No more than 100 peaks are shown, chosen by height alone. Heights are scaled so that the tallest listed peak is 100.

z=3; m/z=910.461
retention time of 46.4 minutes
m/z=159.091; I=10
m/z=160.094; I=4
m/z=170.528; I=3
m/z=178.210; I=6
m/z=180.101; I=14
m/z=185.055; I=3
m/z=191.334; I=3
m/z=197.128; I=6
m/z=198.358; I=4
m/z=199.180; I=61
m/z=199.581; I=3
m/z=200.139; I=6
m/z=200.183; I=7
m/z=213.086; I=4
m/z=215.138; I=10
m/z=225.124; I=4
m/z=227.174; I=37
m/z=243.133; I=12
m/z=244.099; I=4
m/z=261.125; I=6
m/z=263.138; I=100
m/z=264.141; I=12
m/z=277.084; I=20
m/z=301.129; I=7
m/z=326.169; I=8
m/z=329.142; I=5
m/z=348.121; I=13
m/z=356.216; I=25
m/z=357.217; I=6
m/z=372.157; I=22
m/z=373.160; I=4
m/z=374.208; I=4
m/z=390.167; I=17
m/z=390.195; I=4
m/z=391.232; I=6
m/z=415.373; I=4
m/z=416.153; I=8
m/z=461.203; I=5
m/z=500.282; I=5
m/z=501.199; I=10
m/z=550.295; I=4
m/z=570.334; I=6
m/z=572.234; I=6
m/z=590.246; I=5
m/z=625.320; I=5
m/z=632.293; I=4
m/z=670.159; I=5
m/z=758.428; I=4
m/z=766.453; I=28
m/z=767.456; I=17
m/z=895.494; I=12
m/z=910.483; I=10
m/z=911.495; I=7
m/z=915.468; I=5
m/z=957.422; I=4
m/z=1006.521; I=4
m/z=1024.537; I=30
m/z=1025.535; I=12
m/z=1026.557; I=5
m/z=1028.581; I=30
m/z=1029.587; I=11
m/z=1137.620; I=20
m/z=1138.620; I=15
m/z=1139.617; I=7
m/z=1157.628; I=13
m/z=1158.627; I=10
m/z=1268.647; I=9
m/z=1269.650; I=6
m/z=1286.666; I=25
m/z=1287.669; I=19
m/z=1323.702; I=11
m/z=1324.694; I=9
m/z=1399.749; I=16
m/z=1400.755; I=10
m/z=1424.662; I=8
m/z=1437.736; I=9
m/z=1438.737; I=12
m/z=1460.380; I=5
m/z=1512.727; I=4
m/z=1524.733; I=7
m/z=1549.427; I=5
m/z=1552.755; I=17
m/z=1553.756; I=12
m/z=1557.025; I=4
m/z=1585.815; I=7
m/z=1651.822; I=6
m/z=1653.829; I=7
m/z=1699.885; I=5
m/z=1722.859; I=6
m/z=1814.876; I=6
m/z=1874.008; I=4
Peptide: IIELM[+15.9949]EAVDNWIEEPVRDVAKPF (confidence 0.98)
Theoretical neutral mass: 2728.3782 Da; Explained intensity: 58%; Protein match: Elongation factor Tu (tuf, A5FIJ9); Taxon: Flavobacterium johnsoniae; Cleavage: one end was not made by the enzyme; Residues the ladder does not order: L4-D9, P15-A20, P22-F23
Ion assignments: immonium W at 159.091; internal PV at 197.128; a2 at 199.180; internal AK at 200.139; a2 isotope at 200.183; internal IE-CO at 215.138; internal IE-H2O at 225.124; b2 at 227.174; internal IE at 243.133; internal LM[+15.9949] at 261.125; y2 at 263.138; y2 isotope at 264.141; internal M[+15.9949]E at 277.084; internal NW at 301.129; internal EPV at 326.169; internal VDN at 329.142; internal M[+15.9949]EA at 348.121; b3 at 356.216; b3 isotope at 357.217; internal ELM[+15.9949]-H2O at 372.157; internal ELM[+15.9949]-H2O isotope at 373.160; y3-NH3 at 374.208; internal ELM[+15.9949] at 390.167; y3 at 391.232; internal DNW at 416.153; internal LM[+15.9949]EA at 461.203; y9 at 1028.581; y9 isotope at 1029.587; y10 at 1157.628; y10 isotope at 1158.627; y11-H2O at 1268.647; y11-H2O isotope at 1269.650; y11 at 1286.666; y11 isotope at 1287.669; y12 at 1399.749; y12 isotope at 1400.755; y13 at 1585.815; y14 at 1699.885

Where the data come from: Sample: Flavobacterium johnsoniae UW101. Sample conditions: strain: UW101; material: soluble fraction; extract: SDS-PAGE gel bands, trypsin digest. Proteolysis was carried out with trypsin. Tandem mass spectra were obtained on Orbitrap Fusion Lumos.